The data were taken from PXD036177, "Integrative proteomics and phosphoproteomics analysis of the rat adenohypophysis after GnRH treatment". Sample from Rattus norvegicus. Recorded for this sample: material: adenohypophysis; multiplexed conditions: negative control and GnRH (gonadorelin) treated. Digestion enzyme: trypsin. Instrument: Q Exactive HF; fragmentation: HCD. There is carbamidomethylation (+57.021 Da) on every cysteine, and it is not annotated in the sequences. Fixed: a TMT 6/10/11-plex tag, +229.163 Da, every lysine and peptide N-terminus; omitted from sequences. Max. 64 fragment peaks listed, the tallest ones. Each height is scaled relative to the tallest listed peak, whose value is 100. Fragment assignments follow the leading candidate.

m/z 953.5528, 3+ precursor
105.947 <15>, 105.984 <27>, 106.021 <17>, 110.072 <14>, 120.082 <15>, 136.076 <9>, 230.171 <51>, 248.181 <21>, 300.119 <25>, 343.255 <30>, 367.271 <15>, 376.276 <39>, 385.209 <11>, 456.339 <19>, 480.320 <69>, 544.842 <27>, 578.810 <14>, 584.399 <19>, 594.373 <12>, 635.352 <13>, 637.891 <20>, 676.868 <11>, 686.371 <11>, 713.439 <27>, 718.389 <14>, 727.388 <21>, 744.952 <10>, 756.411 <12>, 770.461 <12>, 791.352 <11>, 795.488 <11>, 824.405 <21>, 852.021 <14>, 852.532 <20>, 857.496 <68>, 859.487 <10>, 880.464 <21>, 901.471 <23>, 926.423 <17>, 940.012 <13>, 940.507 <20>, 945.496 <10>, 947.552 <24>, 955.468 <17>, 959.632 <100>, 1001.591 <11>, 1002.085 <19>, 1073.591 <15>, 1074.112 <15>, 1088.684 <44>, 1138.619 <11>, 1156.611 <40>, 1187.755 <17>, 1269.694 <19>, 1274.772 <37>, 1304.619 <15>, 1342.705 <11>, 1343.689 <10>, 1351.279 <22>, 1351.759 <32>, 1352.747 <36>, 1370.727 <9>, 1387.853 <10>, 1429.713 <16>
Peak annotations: [(376.276, "y1"), (367.271, "y2++"), (959.632, "y4"), (480.320, "y4++"), (1088.684, "y5"), (544.842, "y5++"), (1187.755, "y6"), (594.373, "y6++"), (1274.772, "y7"), (637.891, "y7++"), (1387.853, "y8"), (744.952, "y9++"), (795.488, "y10++"), (852.021, "y11++"), (1001.591, "y14++"), (1073.591, "y16++"), (343.255, "b1"), (456.339, "b2"), (584.399, "b3"), (713.439, "b4"), (770.461, "b5"), (857.496, "b6"), (1156.611, "b9"), (1269.694, "b10"), (1370.727, "b11"), (1352.747, "b11-H2O"), (947.552, "p-H2O+++"), (300.119, "PSD internal"), (230.171, "whole tag"), (1002.085, "y14++ 13C")]
Candidates, best first:
* LLQEGSPSDITTLSVEPEKK	99%
Mods: only the fixed ones
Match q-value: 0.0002